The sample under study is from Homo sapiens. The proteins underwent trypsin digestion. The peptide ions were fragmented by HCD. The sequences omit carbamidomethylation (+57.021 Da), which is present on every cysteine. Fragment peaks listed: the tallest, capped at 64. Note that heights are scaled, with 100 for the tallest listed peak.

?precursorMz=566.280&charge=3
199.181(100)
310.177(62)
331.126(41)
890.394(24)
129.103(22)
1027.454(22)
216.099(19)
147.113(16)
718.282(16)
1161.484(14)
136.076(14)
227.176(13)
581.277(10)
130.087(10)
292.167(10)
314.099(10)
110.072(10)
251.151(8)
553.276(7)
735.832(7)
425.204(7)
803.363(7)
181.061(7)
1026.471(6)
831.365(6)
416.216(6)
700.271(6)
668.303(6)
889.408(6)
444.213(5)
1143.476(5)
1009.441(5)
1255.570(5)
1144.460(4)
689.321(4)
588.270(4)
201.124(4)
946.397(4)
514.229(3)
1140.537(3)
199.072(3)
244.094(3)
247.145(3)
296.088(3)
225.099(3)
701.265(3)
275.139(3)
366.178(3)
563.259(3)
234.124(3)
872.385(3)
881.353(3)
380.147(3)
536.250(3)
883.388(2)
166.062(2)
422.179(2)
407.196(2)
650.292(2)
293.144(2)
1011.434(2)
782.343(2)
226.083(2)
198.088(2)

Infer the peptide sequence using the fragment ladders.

Precursor: m/z 566.280; charge: 3+; neutral mass: 1695.818 Da.

The y series goes from the C-terminus, and its starting value is water plus a proton (19.018):
y1 147.113: +128.095 = K
y2 310.177: +163.064 = Y
y3 425.204: +115.027 = perhaps D
y4 588.270: +163.066 = Y
y5 689.321: +101.051 = T
y6 803.363: +114.042 = N
y7 890.394: +87.031 = S
y8 1027.454: +137.060 = H
y9 1140.537: +113.083 = L/I
y10 1255.570: +115.033 = D
From the final y ion to the whole peptide (MH+): 441.26 = a stretch of undetermined residues

Sequence with mass gaps: <gap 441.26>DLHSNTY<gap 115.027>YK. L is written for L/I.

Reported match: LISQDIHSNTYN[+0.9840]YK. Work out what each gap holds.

441.26 Da is LISQ, whose residues add up to 441.259.
115.027 Da is N[+0.9840], whose residues add up to 115.027.
Calculated mass 1695.810 Da; observed 1695.818 Da.

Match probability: 0.99
Annotated peaks: immonium H = 110.072 | y1-18 = 129.103 | y1-17 = 130.087 | immonium Y = 136.076 | y1 = 147.113 | int. SQ-18 = 198.088 | a2 = 199.181 | int. IS = 201.124 | int. SQ = 216.099 | int. HS = 225.099 | b2 = 227.176 | int. QD = 244.094 | int. IH = 251.151 | y2-18 = 292.167 | y2 = 310.177 | int. SQD = 331.126 | int. DIH = 366.178 | int. TYN[+0.9840] = 380.147 | y3-18 = 407.196 | y3 = 425.204 | int. ISQD = 444.213 | y8(2+) = 514.229 | y4 = 588.270 | y5 = 689.321 | y12(2+) = 735.832 | y6 = 803.363 | y7-18 = 872.385 | y7 = 890.394 | y8-18 = 1009.441 | y8 = 1027.454 | y9 = 1140.537 | y10 = 1255.570